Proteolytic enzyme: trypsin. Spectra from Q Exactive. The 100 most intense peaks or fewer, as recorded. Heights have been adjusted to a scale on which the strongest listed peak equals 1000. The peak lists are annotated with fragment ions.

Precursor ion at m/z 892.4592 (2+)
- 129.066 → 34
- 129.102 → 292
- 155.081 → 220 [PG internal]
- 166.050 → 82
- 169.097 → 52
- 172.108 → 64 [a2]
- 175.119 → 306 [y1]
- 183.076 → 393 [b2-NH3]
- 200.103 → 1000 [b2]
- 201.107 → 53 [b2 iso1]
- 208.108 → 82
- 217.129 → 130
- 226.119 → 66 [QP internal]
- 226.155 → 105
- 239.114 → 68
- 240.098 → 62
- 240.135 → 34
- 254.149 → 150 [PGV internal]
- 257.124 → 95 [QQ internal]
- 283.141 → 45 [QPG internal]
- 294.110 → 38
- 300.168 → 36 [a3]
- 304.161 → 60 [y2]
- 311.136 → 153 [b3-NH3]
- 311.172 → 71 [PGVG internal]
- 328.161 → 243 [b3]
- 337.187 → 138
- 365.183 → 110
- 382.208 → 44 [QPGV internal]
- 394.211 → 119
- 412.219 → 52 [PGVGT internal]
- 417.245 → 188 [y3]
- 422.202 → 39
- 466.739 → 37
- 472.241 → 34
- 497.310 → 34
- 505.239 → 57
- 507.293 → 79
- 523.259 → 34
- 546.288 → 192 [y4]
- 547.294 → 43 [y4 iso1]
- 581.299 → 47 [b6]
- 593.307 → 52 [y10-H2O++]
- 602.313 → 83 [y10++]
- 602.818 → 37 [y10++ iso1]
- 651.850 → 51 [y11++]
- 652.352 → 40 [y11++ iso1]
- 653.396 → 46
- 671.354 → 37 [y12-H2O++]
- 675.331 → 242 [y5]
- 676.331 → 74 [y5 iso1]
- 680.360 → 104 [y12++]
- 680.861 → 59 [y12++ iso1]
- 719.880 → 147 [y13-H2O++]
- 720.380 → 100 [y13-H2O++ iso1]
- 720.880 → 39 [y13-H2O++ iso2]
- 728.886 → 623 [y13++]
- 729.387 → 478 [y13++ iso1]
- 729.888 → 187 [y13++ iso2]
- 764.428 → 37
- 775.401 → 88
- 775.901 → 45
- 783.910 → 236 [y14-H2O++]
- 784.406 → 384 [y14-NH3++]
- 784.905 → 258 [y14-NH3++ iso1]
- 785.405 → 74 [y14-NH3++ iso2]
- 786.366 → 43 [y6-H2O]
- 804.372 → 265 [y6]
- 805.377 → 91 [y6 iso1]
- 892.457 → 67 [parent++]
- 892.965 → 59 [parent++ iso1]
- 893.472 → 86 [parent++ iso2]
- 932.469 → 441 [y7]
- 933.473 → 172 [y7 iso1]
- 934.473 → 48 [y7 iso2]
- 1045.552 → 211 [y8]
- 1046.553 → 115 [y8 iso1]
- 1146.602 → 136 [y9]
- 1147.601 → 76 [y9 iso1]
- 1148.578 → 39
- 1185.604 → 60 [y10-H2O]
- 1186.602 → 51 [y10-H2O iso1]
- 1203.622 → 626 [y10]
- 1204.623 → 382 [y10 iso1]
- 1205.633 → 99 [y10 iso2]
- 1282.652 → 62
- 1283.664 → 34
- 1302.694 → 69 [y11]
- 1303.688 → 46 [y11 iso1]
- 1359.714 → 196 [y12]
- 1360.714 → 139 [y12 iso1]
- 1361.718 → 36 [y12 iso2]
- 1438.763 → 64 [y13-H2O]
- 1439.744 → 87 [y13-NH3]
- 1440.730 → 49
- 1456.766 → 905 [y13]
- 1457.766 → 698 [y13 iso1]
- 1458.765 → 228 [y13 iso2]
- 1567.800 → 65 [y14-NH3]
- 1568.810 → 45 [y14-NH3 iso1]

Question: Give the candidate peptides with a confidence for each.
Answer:
1. AQQPGVGTIKEEELER, very strong